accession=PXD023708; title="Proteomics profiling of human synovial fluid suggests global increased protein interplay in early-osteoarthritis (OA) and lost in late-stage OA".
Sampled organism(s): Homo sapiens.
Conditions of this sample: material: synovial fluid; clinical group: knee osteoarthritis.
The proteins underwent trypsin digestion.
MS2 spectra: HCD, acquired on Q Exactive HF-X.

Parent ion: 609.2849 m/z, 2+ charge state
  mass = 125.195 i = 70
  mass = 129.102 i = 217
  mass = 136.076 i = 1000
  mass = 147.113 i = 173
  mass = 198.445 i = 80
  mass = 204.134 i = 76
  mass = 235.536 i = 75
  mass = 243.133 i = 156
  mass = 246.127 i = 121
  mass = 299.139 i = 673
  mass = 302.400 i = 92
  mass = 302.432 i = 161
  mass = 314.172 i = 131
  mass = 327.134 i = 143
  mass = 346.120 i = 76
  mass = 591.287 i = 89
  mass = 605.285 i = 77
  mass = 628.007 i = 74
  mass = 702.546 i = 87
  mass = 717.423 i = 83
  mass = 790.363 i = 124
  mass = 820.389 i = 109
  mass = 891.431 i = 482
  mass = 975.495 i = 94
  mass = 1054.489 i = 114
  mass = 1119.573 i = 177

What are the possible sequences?
YYATQNC(+57.02)LGK
Posterior probability: 0.99

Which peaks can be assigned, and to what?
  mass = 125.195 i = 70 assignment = ?
  mass = 129.102 i = 217 assignment = y1-H2O+
  mass = 136.076 i = 1000 assignment = Imm-Y
  mass = 147.113 i = 173 assignment = y1+
  mass = 198.445 i = 80 assignment = ?
  mass = 204.134 i = 76 assignment = y2+
  mass = 235.536 i = 75 assignment = ?
  mass = 243.133 i = 156 assignment = ?
  mass = 246.127 i = 121 assignment = ?
  mass = 299.139 i = 673 assignment = a2+
  mass = 302.400 i = 92 assignment = ?
  mass = 302.432 i = 161 assignment = ?
  mass = 314.172 i = 131 assignment = ?
  mass = 327.134 i = 143 assignment = b2+
  mass = 346.120 i = 76 assignment = ?
  mass = 591.287 i = 89 assignment = y5+
  mass = 605.285 i = 77 assignment = ?
  mass = 628.007 i = 74 assignment = ?
  mass = 702.546 i = 87 assignment = ?
  mass = 717.423 i = 83 assignment = ?
  mass = 790.363 i = 124 assignment = ?
  mass = 820.389 i = 109 assignment = y7+
  mass = 891.431 i = 482 assignment = y8+
  mass = 975.495 i = 94 assignment = ?
  mass = 1054.489 i = 114 assignment = y9+
  mass = 1119.573 i = 177 assignment = ?

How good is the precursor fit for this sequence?
By calculation the m/z is 609.2846, which means an error of +0.5 ppm.

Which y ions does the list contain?
y1, y2, y5, y7, y8 and y9.